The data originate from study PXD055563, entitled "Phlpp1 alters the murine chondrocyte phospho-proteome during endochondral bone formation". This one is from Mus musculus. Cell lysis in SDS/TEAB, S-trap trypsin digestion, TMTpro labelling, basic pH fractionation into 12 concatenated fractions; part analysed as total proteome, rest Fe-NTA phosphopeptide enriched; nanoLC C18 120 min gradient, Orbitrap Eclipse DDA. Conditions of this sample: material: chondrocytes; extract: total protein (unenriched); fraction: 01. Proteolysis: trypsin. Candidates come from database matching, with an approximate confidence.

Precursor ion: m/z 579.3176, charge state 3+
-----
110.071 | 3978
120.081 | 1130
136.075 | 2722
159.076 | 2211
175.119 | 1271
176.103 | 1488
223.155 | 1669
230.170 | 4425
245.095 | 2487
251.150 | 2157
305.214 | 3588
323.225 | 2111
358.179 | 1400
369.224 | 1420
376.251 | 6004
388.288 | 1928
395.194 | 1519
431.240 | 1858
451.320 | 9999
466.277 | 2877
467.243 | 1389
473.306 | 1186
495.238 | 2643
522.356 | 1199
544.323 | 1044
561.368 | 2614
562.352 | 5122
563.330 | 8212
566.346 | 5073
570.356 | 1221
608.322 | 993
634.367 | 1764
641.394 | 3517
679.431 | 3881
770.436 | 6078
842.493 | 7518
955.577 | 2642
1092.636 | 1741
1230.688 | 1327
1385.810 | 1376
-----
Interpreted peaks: y1 +K[TMTpro] at 451.32 | y2 +D at 566.35 | y3 +L at 679.43 | y4 +Y at 842.49 | y5 +I at 955.58 | y6 +H at 1092.64 | b2 +TG at 159.08 | y9-CH4SO at 1385.81 | PM[Oxidation]I internal at 358.18 | PM[Oxidation]IH internal at 495.24 | PM[Oxidation]IHI internal at 608.32 | immonium H at 110.07 | immonium Y at 136.08 | whole tag at 305.21
Suggested sequence: TGQPM[Oxidation]IHIYLDK[TMTpro] (confidence 70%); or TGQP[Oxidation]MIHIYLDK[TMTpro] (confidence 25%)
From protein: RNA-binding protein EWS (Ewsr1, Q61545) | Position in protein: 392-403 | Species: Mus musculus | Precursor neutral mass: 1734.931 Da